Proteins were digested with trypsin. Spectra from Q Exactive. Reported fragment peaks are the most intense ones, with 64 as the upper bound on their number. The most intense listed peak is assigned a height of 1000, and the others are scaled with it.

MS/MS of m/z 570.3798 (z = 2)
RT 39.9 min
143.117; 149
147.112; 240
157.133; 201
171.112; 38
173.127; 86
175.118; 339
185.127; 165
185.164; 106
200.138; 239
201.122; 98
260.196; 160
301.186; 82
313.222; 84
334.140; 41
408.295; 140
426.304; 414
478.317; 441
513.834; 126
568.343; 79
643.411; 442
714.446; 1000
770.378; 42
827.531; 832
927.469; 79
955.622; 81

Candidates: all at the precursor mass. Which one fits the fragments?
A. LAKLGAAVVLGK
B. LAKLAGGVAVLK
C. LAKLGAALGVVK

B
Matching b and y ions: 9 for A, 11 for B and 9 for C.

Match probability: 99%
Peaks accounted for:
143.117	int. VA-CO
147.112	y1
157.133	a2
171.112	int. VA
185.127	b2
200.138	int. AK
260.196	y2
313.222	b3
408.295	b4-H2O
426.304	b4
478.317	y10 2+
513.834	y11 2+
643.411	y7
714.446	y8
827.531	y9
955.622	y10